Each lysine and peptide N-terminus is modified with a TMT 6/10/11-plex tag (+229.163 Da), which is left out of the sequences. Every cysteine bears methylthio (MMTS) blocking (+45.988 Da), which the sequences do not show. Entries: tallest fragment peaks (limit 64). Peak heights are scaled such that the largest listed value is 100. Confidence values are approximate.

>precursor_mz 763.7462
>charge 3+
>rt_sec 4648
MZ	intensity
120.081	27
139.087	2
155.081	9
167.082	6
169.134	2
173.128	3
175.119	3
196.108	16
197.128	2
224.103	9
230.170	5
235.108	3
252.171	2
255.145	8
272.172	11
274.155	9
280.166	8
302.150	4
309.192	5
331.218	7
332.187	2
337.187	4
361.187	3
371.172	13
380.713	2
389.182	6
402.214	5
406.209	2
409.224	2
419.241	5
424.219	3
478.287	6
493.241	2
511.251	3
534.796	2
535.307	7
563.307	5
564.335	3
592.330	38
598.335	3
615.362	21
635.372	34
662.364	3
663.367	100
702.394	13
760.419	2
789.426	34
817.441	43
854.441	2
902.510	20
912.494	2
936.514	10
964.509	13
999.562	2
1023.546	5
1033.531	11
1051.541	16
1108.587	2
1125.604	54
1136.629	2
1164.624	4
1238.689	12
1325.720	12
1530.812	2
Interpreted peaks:
- y1, 175.119
- y2, 272.172
- y3, 419.241
- y5, 615.362
- y6, 702.394
- y7, 789.426
- y8, 902.510
- y9, 999.562
- y10 2+, 534.796
- y11, 1125.604
- y11 2+, 563.307
- y12, 1238.689
- y13, 1325.720
- b1, 331.218
- b2, 478.287
- b3, 535.307
- b4, 592.330
- b5, 663.367
- b6, 760.419
- b7, 817.441
- b8, 964.509
- b9, 1051.541
- b10, 1164.624
- y2-NH3, 255.145
- y3-NH3, 402.214
- y5-NH3, 598.335
- y11-NH3, 1108.587
- b9-H2O, 1033.531
- a4, 564.335
- a5, 635.372
- a8, 936.514
- a9, 1023.546
- a10, 1136.629
- int(S[-18.0106]P-CO), 139.087
- int(PG), 155.081
- int(S[-18.0106]P), 167.082
- int(PV-CO), 169.134
- int(PV), 197.128
- int(GS[-18.0106]P), 224.103
- int(FS), 235.108
- int(S[-18.0106]PL), 280.166
- int(PGF), 302.150
- int(LGS[-18.0106]P), 337.187
- int(PGFS), 389.182
- Imm-F, 120.081
- cleaved tag, 230.170
Putative peptide: TFGGAPGFSLGS[-18.0106]PLSSPVFPR - 90%
Modifications: dehydration on S12
Precursor error: +0.5 ppm
Protein: Desmin (Des, P31001)
Location: 17-37
Protein's organism: Mus musculus

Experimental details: Taxon: Mus musculus. Sample details: strain: C57BL/6J; material: quadriceps muscle; extract: TiO2 phosphopeptide enrichment (acetyl-lysine flow-through); sex: male; mixed groups: young, aged, aged + Corylin, pooled reference. The digest was prepared with trypsin. MS/MS acquired on Orbitrap Fusion Lumos.